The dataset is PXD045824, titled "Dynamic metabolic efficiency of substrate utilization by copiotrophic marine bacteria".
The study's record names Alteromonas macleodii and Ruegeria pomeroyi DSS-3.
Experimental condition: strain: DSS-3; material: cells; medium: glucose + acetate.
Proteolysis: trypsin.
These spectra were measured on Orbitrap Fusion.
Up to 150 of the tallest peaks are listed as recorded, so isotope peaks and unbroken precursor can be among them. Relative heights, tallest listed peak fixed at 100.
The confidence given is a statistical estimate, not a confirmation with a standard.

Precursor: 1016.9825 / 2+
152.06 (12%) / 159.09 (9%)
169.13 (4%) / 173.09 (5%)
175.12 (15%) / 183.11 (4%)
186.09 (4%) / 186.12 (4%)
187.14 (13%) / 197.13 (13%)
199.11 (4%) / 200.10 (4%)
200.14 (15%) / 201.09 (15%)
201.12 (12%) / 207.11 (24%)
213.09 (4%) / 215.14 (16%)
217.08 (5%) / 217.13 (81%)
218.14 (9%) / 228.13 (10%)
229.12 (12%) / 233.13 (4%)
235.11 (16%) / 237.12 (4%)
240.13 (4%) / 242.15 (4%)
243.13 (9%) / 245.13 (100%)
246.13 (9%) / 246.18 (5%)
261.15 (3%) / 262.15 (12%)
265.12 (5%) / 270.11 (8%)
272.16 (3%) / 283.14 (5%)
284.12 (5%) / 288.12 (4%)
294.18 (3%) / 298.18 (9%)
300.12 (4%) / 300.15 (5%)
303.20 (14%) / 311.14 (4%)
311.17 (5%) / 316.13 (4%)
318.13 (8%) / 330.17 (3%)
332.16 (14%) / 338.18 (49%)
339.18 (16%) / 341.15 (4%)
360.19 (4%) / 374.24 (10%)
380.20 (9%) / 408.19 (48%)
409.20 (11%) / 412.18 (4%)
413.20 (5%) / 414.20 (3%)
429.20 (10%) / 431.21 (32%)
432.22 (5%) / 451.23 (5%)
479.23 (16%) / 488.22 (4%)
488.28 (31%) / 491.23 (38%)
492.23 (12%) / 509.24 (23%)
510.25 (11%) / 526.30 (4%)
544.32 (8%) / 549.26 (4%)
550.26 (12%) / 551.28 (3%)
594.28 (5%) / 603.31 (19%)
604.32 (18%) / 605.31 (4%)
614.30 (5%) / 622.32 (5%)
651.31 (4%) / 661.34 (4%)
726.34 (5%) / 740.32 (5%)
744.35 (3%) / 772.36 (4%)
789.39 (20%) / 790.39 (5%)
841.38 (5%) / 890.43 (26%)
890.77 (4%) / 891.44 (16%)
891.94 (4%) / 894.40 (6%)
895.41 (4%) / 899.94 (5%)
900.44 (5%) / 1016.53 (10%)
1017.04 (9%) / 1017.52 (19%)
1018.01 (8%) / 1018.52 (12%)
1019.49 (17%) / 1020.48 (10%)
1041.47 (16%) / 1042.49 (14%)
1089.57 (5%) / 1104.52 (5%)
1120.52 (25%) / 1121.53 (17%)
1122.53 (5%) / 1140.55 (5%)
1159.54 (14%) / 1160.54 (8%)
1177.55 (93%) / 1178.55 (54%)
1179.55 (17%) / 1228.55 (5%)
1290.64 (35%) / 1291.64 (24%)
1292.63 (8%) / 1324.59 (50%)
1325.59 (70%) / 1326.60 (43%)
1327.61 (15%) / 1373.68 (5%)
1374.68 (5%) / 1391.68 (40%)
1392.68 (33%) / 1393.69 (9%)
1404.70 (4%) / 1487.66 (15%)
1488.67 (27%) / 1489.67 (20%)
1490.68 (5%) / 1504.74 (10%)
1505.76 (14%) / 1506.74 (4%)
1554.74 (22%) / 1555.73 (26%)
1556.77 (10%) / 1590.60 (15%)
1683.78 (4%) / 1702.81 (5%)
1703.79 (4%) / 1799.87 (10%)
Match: AYPFYTLGTETWDNAGVK
Confidence: 99%
Chemical formula: C95H133N21O29
Calculated monoisotopic mass: 2031.9578 Da
Mass error: -3.6 ppm
Bonds covered: 15 of 17
From protein: Amidohydrolase domain protein (SPOA0316, Q5LKR5)
Ion assignments: 159.09 imm. W, 207.11 a2, 228.13 int AGV, 235.11 b2, 246.18 y2, 270.11 int GTE-H2O, 272.16 int TLG, 288.12 int GTE, 303.20 y3, 332.16 b3, 374.24 y4, 408.19 int YPF, 409.20 int YPF M+1, 412.18 int FYT, 451.23 a4, 479.23 b4, 488.28 y5, 509.24 int PFYT, 510.25 int PFYT M+1, 603.31 y6, 622.32 int PFYTL, 772.36 y7-NH3, 789.39 y7, 790.39 y7 M+1, 890.43 y8, 891.44 y8 M+1, 899.94 y16²⁺, 900.44 y16²⁺ M+1, 1019.49 y9, 1120.52 y10, 1121.53 y10 M+1, 1122.53 y10 M+2, 1159.54 y11-H2O, 1160.54 y11-H2O M+1, 1177.55 y11, 1178.55 y11 M+1, 1179.55 y11 M+2, 1290.64 y12, 1291.64 y12 M+1, 1292.63 y12 M+2, 1373.68 y13-H2O, 1374.68 y13-H2O M+1, 1391.68 y13, 1392.68 y13 M+1, 1393.69 y13 M+2, 1554.74 y14, 1555.73 y14 M+1, 1683.78 y15-H2O
Probably co-isolated: LTTDIYPADFGWTPDYR (2+), giving 175.12 y1, 215.14 b2, 338.18 y2, 431.21 b4, 550.26 y4, 651.31 y5, 1324.59 y11, 1487.66 y12